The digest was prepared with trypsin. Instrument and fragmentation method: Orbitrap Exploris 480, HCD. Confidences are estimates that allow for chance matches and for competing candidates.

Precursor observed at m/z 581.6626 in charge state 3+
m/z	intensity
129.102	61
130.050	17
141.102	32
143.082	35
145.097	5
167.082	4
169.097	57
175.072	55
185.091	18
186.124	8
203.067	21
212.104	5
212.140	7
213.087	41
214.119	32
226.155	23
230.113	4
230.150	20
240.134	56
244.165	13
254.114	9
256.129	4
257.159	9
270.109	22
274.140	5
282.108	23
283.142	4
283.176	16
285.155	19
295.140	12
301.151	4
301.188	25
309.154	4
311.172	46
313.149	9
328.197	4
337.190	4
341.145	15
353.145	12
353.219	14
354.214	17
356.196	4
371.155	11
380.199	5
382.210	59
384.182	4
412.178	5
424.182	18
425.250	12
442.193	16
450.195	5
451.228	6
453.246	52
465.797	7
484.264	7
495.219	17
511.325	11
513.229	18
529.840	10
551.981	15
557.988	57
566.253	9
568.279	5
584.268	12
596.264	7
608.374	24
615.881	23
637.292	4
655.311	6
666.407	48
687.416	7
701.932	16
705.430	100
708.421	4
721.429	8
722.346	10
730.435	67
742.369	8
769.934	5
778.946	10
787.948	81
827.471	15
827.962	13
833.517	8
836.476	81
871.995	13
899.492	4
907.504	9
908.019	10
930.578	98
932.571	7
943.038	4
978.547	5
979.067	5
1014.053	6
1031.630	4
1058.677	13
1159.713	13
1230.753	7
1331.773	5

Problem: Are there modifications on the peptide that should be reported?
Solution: The answer is no.

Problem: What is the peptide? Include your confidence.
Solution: {"APDGATATKPKPPPIGPK": "confident, 99%"}

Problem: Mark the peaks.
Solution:
  129.102 y1-H2O
  141.102 a2
  169.097 b2
  185.091 int. PD-CO
  212.104 int. GAT-H2O
  212.140 int. TK-H2O
  213.087 int. PD
  226.155 y2-H2O
  230.113 int. GAT
  230.150 int. TK
  244.165 y2
  256.129 a3
  270.109 int. PDG
  274.140 int. TAT
  283.176 y3-H2O
  301.151 int. GATA
  301.188 y3
  313.149 a4
  341.145 b4
  353.219 y7²⁺
  412.178 b5
  442.193 int. PDGAT
  465.797 y9²⁺
  495.219 b6-H2O
  511.325 y5
  513.229 b6
  529.840 y10²⁺
  557.988 y17³⁺
  566.253 b7-H2O
  584.268 b7
  608.374 y6
  615.881 y12²⁺
  666.407 y13²⁺
  701.932 y14²⁺
  705.430 y7
  721.429 y15-H2O²⁺
  730.435 y15²⁺
  778.946 y16-H2O²⁺
  787.948 y16²⁺
  827.471 y17-H2O²⁺
  827.962 y17-NH3²⁺
  833.517 y8
  836.476 y17²⁺
  871.995 precursor²⁺
  930.578 y9
  1058.677 y10
  1159.713 y11
  1230.753 y12